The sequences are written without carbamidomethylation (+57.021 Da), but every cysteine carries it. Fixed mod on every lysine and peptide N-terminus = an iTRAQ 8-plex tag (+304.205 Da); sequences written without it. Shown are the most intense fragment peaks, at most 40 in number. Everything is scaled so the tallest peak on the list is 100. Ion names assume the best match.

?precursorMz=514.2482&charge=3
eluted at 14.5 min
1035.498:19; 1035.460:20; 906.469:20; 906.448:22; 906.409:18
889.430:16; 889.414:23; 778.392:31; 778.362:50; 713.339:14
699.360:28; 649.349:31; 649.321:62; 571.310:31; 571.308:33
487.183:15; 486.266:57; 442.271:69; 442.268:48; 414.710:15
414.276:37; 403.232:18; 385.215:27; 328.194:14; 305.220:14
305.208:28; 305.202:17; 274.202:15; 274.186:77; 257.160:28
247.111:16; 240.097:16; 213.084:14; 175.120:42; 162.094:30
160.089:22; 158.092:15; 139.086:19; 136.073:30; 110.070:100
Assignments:
imm H	110.070
y1-NH3	158.092
y1	175.120
y2-NH3	257.160
y2	274.186
y3-H2O	385.215
y3	403.232
a1	414.276
b4++	414.710
b1	442.271
y4-CH4SO	486.266
b2	571.310
b3	699.360
y5	713.339
Best match: HEQEYM[Oxidation]EVR - very strong
Elemental formula: C58[13C]7H101N18[15N]O22S; Calculated mass: 1539.7294 Da; Explained intensity: 47%; Backbone bonds with an ion: 7 of 8; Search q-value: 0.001; Protein: GOLD domain-containing protein (TMED2, A0ABI7ZMR5); Taxon: Felis catus; Measured neutral mass: 1539.723 Da; Stretches of unproven order: Y5-M6

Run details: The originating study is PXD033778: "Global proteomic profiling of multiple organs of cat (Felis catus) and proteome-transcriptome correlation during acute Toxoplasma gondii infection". Species: Felis catus. Cats were orally infected with Toxoplasma gondii PRU cysts or given PBS, and six organs were harvested on day 7 post-infection. iTRAQ 8-plex proteomics compared infected and control cats in each organ. Recorded for this sample: time: 7 days post-infection. The proteins were cleaved with trypsin. Measured on TripleTOF 5600.